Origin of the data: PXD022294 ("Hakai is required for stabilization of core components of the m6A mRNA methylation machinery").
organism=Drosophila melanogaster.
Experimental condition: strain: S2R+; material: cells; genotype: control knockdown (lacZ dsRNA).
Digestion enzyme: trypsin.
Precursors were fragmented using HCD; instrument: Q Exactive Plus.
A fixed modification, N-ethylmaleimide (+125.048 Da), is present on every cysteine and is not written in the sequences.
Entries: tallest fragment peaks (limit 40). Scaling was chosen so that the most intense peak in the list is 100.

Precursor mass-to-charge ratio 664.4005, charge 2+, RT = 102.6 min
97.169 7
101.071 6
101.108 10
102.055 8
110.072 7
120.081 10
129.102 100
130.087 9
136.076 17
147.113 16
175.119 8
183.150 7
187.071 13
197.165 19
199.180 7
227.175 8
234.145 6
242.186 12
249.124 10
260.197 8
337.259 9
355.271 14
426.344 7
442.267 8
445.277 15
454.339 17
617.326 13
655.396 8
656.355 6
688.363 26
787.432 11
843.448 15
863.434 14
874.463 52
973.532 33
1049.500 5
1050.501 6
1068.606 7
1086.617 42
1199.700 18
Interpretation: KLLVSVAGDGQLK [high]
PTMs: none; Chemical formula: C59H106N16O18; Theoretical neutral mass: 1326.7871 Da; Share of listed intensity explained: 74%; Backbone bonds with an ion: 10 of 12; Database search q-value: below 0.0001; Stretches of unproven order: G8-D9, G10-Q11
Peak annotations: [(129.102, "y1-H2O"), (874.463, "y9"), (1086.617, "y11"), (973.532, "y10"), (688.363, "y7"), (1199.700, "y12"), (454.339, "b4"), (147.113, "y1"), (445.277, "y4"), (355.271, "b3"), (617.326, "y6"), (242.186, "b2"), (787.432, "y8"), (101.108, "a1"), (130.087, "y1-NH3"), (337.259, "b3-H2O"), (227.175, "int LL"), (260.197, "y2"), (442.267, "b9²⁺"), (655.396, "p-H2O²⁺"), (426.344, "a4"), (1068.606, "b11"), (199.180, "int LL-CO"), (101.071, "Q immonium")]